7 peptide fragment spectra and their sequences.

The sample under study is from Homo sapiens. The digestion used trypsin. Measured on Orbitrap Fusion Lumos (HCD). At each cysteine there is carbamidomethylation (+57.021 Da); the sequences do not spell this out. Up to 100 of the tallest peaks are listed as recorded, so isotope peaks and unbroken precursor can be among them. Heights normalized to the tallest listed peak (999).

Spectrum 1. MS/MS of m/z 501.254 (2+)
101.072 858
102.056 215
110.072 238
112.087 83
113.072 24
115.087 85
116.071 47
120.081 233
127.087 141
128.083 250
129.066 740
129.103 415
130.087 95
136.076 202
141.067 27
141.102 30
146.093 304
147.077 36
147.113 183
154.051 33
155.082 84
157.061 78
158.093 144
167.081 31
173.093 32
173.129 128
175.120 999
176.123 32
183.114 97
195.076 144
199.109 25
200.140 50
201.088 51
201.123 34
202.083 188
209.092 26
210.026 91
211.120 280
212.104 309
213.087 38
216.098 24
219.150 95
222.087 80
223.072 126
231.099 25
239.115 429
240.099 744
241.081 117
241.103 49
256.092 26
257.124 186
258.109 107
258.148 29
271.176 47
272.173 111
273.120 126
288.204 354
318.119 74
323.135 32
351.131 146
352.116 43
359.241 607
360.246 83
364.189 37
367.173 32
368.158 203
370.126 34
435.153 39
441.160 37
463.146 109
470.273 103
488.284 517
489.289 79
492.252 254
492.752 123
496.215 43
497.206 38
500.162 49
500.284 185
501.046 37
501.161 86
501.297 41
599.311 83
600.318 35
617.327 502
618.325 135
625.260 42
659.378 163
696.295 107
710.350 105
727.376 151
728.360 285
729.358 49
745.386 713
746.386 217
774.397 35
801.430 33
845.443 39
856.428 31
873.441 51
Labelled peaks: 175.120 is y1 +R | 288.204 is y2 +L | 359.241 is y3 +A | 488.284 is y4 +E | 617.327 is y5 +E | 745.386 is y6 +Q | 873.441 is y7 +Q | 257.124 is b2 +QQ | 158.093 is y1-NH3 | 271.176 is y2-NH3 | 470.273 is y4-H2O | 599.311 is y5-H2O | 727.376 is y6-H2O | 728.360 is y6-NH3 | 364.189 is y6-H2O^2 | 239.115 is b2-H2O | 240.099 is b2-NH3 | 367.173 is b3-H2O | 368.158 is b3-NH3 | 496.215 is b4-H2O | 625.260 is b5-H2O | 696.295 is b6-H2O | 101.072 is a1 | 492.252 is precursor-H2O^2 | 173.093 is internal EA-CO | 201.088 is internal EA | 258.109 is internal QE | 102.056 is imm(E) | 112.087 is imm(R-NH3) | 176.123 is y1 iso1 | 241.103 is b2-NH3 iso1 | 360.246 is y3 iso1 | 489.289 is y4 iso1 | 492.752 is precursor-H2O^2 iso1 | 600.318 is y5-H2O iso1 | 618.325 is y5 iso1 | 729.358 is y6-NH3 iso1 | 746.386 is y6 iso1
Putative peptide: QQQEEALR 99%
Mods: none
Molecular formula: C40H68N14O16
Backbone bonds with an ion: 7 of 7
Order not shown by the fragments: none

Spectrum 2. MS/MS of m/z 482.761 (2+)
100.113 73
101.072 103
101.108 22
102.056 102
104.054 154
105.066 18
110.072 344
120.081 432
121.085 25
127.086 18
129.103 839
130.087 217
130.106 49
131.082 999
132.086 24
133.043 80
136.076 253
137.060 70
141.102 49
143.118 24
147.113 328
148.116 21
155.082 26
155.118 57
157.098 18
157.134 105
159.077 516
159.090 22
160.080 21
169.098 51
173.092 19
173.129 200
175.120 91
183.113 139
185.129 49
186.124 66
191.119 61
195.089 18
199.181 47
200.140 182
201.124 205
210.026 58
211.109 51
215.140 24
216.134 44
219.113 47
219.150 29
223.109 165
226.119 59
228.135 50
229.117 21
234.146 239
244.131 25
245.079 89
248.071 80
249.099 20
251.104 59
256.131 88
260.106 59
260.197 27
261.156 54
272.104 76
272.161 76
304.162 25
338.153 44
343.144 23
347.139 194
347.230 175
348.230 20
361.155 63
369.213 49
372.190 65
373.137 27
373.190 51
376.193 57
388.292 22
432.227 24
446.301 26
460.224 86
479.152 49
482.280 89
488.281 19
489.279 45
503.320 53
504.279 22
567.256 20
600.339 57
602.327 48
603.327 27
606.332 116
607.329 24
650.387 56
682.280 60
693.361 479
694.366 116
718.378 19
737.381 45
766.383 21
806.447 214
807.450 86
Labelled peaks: 147.113 is y1 +K | 234.146 is y2 +S | 347.230 is y3 +I | 446.301 is y4 +V | 606.332 is y5 +C | 693.361 is y6 +S | 806.447 is y7 +L | 159.077 is b2 +SA | 272.161 is b3 +L | 129.103 is y1-H2O | 130.087 is y1-NH3 | 216.134 is y2-H2O | 215.140 is y4-NH3^2 | 131.082 is a2 | 343.144 is internal LSC-H2O | 347.139 is internal SCV | 361.155 is internal LSC | 373.190 is internal CVI | 460.224 is internal LSCV | 101.108 is imm(K) | 133.043 is imm(C(cam)) | 130.106 is y1-H2O iso1 | 132.086 is a2 iso1 | 148.116 is y1 iso1 | 160.080 is b2 iso1 | 348.230 is y3 iso1 | 694.366 is y6 iso1 | 807.450 is y7 iso1
Putative peptide: SALSCVISK 99%
Mods: only the fixed ones
Molecular formula: C40H73N11O14S
Backbone bonds with an ion: 7 of 8
Order not shown by the fragments: S1-A2

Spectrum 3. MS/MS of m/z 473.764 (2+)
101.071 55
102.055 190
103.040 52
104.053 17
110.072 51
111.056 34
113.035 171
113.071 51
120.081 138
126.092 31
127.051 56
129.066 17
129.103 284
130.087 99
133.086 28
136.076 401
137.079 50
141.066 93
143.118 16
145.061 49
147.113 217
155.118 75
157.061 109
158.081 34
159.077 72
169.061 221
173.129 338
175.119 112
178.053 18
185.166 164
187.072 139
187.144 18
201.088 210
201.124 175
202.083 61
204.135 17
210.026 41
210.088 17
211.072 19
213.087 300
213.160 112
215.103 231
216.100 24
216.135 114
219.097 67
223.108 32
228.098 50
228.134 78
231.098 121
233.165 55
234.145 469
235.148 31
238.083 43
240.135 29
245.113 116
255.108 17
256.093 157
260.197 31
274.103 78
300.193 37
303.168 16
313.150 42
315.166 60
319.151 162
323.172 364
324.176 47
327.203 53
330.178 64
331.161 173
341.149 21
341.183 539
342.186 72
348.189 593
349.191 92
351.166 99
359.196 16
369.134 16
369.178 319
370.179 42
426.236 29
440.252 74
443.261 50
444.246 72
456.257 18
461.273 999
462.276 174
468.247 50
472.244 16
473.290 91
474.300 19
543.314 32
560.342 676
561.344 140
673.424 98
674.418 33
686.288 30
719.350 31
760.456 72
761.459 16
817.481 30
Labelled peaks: 147.113 is y1 +K | 234.145 is y2 +S | 348.189 is y3 +N | 461.273 is y4 +I | 560.342 is y5 +V | 673.424 is y6 +L | 760.456 is y7 +S | 817.481 is y8 +G | 187.072 is b2 +EG | 274.103 is b3 +S | 129.103 is y1-H2O | 130.087 is y1-NH3 | 216.135 is y2-H2O | 330.178 is y3-H2O | 331.161 is y3-NH3 | 443.261 is y4-H2O | 444.246 is y4-NH3 | 543.314 is y5-NH3 | 169.061 is b2-H2O | 256.093 is b3-H2O | 369.178 is b4-H2O | 468.247 is b5-H2O | 102.055 is a1 | 159.077 is a2 | 127.051 is internal GS-H2O | 145.061 is internal GS | 173.129 is internal SL-CO | 185.166 is internal LV-CO | 201.124 is internal SL | 202.083 is internal NS | 213.160 is internal LV | 228.134 is internal IN | 300.193 is internal SLV | 315.166 is internal INS | 327.203 is internal VIN | 235.148 is y2 iso1 | 349.191 is y3 iso1 | 370.179 is b4-H2O iso1 | 462.276 is y4 iso1 | 561.344 is y5 iso1 | 761.459 is y7 iso1
Putative peptide: EGSLVINSK 99%
Mods: none
Molecular formula: C40H71N11O15
Backbone bonds with an ion: 8 of 8
Order not shown by the fragments: none

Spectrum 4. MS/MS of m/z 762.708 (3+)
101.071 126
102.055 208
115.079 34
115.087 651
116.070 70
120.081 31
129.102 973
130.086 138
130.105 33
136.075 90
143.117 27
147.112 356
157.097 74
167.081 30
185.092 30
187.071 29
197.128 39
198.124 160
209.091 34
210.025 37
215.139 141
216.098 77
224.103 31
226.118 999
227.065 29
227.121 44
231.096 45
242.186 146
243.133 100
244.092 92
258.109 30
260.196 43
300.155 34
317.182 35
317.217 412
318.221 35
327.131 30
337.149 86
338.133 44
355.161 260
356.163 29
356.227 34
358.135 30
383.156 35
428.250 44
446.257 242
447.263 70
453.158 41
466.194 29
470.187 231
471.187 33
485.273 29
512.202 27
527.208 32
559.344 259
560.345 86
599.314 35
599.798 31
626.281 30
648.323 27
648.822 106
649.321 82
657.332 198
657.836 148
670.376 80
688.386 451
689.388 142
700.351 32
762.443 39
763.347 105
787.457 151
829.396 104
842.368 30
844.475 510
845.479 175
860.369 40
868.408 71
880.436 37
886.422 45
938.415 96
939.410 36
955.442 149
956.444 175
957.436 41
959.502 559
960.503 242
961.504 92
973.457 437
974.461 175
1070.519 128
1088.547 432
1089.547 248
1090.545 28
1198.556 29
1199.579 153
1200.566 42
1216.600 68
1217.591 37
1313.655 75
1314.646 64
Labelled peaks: 147.112 is y1 +K | 260.196 is y2 +L | 317.217 is y3 +G | 446.257 is y4 +E | 559.344 is y5 +L | 688.386 is y6 +E | 787.457 is y7 +V | 844.475 is y8 +G | 959.502 is y9 +D | 1088.547 is y10 +E | 1216.600 is y11 +Q | 1313.655 is y12 +P | 657.332 is y12^2 | 242.186 is b2 +IK | 356.227 is b3 +N | 485.273 is b4 +E | 599.314 is b5 +N | 300.155 is b5^2 | 700.351 is b6 +T | 829.396 is b7 +E | 886.422 is b8 +G | 973.457 is b9 +S | 1070.519 is b10 +P | 1198.556 is b11 +Q | 129.102 is y1-H2O | 130.086 is y1-NH3 | 428.250 is y4-H2O | 670.376 is y6-H2O | 1199.579 is y11-NH3 | 648.323 is y12-H2O^2 | 648.822 is y12-NH3^2 | 868.408 is b8-H2O | 955.442 is b9-H2O | 157.097 is internal GV | 167.081 is internal SP-H2O | 185.092 is internal SP | 187.071 is internal EG | 198.124 is internal PQ-CO | 215.139 is internal EL-CO | 216.098 is internal NT | 226.118 is internal PQ | 231.096 is internal TE | 243.133 is internal EL | 244.092 is internal NE | 258.109 is internal QE | 337.149 is internal PQE-H2O | 355.161 is internal PQE | 358.135 is internal NEN | 470.187 is internal PQED | 527.208 is internal PQEDG | 626.281 is internal PQEDGV | 101.071 is imm(Q) | 102.055 is imm(E) | 130.105 is y1-H2O iso1 | 227.121 is internal PQ iso1 | 318.221 is y3 iso1 | 356.163 is internal PQE iso1 | 447.263 is y4 iso1 | 471.187 is internal PQED iso1 | 560.345 is y5 iso1 | 649.321 is y12-NH3^2 iso1 | 657.836 is y12^2 iso1 | 689.388 is y6 iso1 | 845.479 is y8 iso1 | 956.444 is b9-H2O iso1 | 960.503 is y9 iso1 | 961.504 is y9 iso2 | 974.461 is b9 iso1 | 1089.547 is y10 iso1 | 1090.545 is y10 iso2
Putative peptide: IKNENTEGSPQEDGVELEGLK 99%
Mods: none
Molecular formula: C95H156N26O39
Backbone bonds with an ion: 19 of 20
Order not shown by the fragments: I1-K2

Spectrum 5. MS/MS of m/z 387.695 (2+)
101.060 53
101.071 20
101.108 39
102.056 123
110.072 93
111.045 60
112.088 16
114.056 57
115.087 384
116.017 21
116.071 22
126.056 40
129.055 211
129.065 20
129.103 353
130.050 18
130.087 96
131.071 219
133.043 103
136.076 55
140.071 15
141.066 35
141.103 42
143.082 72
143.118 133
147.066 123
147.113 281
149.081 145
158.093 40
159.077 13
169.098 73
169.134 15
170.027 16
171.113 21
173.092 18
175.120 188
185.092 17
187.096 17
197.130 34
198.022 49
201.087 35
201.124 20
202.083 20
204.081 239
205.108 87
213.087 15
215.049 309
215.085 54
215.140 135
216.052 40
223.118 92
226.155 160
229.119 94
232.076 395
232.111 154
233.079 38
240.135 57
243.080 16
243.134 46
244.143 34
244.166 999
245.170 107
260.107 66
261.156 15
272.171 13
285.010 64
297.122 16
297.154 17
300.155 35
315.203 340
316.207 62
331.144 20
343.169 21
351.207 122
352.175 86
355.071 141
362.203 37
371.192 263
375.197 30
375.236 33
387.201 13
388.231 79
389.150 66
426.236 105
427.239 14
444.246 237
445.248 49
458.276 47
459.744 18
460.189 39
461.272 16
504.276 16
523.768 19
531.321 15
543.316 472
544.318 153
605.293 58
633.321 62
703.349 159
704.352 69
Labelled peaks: 147.113 is y1 +K | 244.166 is y2 +P | 315.203 is y3 +A | 444.246 is y4 +E | 543.316 is y5 +V | 703.349 is y6 +C | 352.175 is y6^2 | 232.076 is b2 +AC | 331.144 is b3 +V | 460.189 is b4 +E | 129.103 is y1-H2O | 130.087 is y1-NH3 | 226.155 is y2-H2O | 426.236 is y4-H2O | 343.169 is y6-H2O^2 | 204.081 is a2 | 300.155 is internal VEA | 389.150 is internal CVE | 101.108 is imm(K) | 102.056 is imm(E) | 133.043 is imm(C(cam)) | 233.079 is b2 iso1 | 245.170 is y2 iso1 | 316.207 is y3 iso1 | 427.239 is y4-H2O iso1 | 445.248 is y4 iso1 | 544.318 is y5 iso1 | 704.352 is y6 iso1
Putative peptide: ACVEAPK 99%
Mods: only the fixed ones
Molecular formula: C32H55N9O11S
Backbone bonds with an ion: 6 of 6
Order not shown by the fragments: none

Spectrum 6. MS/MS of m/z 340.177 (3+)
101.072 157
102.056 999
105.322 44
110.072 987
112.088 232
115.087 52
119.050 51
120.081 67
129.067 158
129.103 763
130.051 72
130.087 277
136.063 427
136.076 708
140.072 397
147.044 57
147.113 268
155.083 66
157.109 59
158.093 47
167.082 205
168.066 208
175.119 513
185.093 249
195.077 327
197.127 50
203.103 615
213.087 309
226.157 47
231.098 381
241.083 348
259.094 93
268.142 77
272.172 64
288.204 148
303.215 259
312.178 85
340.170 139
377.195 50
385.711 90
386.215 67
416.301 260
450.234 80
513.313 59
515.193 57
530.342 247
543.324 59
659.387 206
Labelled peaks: 147.113 is y1 +K | 303.215 is y2 +R | 416.301 is y3 +L | 530.342 is y4 +N | 659.387 is y5 +E | 231.098 is b2 +TE | 129.103 is y1-H2O | 130.087 is y1-NH3 | 513.313 is y4-NH3 | 385.711 is y6-H2O^2 | 450.234 is y7-H2O^2 | 213.087 is b2-H2O | 203.103 is a2 | 102.056 is imm(E) | 112.088 is imm(R-NH3) | 386.215 is y6-H2O^2 iso1
Putative peptide: TEEENLRK 99%
Mods: none
Molecular formula: C41H71N13O17
Backbone bonds with an ion: 6 of 7
Order not shown by the fragments: T1-E2

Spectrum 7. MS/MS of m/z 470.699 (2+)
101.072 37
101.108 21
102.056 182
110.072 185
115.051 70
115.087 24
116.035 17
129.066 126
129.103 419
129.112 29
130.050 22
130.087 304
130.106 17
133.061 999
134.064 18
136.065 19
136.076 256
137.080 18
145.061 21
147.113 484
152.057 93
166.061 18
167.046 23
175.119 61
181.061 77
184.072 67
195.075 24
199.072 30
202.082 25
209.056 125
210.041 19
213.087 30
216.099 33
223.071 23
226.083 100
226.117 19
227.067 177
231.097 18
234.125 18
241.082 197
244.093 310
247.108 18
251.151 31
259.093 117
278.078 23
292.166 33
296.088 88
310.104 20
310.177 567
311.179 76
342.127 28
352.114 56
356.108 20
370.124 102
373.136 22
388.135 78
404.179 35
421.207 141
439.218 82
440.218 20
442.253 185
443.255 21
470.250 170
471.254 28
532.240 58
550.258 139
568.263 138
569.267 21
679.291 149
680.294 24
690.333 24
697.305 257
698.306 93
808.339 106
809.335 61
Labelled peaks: 147.113 is y1 +K | 310.177 is y2 +Y | 439.218 is y3 +E | 568.263 is y4 +E | 697.305 is y5 +E | 244.093 is b2 +DQ | 373.136 is b3 +E | 129.103 is y1-H2O | 130.087 is y1-NH3 | 292.166 is y2-H2O | 421.207 is y3-H2O | 550.258 is y4-H2O | 679.291 is y5-H2O | 808.339 is y6-NH3 | 404.179 is y6-H2O^2 | 226.083 is b2-H2O | 227.067 is b2-NH3 | 356.108 is b3-NH3 | 216.099 is a2 | 231.097 is internal EE-CO | 241.082 is internal EE-H2O | 259.093 is internal EE | 370.124 is internal EEE-H2O | 388.135 is internal EEE | 101.072 is imm(Q) | 101.108 is imm(K) | 102.056 is imm(E) | 136.076 is imm(Y) | 137.080 is imm(Y) iso1 | 311.179 is y2 iso1 | 440.218 is y3 iso1 | 569.267 is y4 iso1 | 680.294 is y5-H2O iso1 | 698.306 is y5 iso1
Putative peptide: DQEEEYK 99%
Mods: none
Molecular formula: C39H57N9O18
Backbone bonds with an ion: 5 of 6
Order not shown by the fragments: D1-Q2